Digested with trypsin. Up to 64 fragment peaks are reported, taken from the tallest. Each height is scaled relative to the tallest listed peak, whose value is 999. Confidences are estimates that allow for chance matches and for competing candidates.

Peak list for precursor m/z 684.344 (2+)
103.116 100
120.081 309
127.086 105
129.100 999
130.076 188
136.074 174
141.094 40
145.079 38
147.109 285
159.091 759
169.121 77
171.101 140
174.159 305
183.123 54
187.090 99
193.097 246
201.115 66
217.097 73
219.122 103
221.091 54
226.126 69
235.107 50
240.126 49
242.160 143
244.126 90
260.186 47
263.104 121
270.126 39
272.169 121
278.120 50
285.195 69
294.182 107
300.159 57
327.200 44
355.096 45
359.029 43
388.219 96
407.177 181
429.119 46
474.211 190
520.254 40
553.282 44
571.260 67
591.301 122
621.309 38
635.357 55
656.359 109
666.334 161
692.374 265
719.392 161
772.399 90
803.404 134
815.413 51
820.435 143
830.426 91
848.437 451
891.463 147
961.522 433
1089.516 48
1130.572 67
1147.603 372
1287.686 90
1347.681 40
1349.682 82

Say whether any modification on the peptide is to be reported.
No, nothing to report.

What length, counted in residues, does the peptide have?
11 residues in total.

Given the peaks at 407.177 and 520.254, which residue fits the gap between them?
It works out to 113.077, which fits leucine or isoleucine (L/I) (residue mass 113.084).

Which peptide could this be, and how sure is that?
- GYWIEKDESLK - almost certain

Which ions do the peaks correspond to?
136.074 (imm. Y), 159.091 (imm. W), 193.097 (a2), 221.091 (b2), 407.177 (b3), 520.254 (b4), 591.301 (y5), 719.392 (y6), 830.426 (y7-H2O), 848.437 (y7), 961.522 (y8), 1130.572 (y9-NH3), 1147.603 (y9)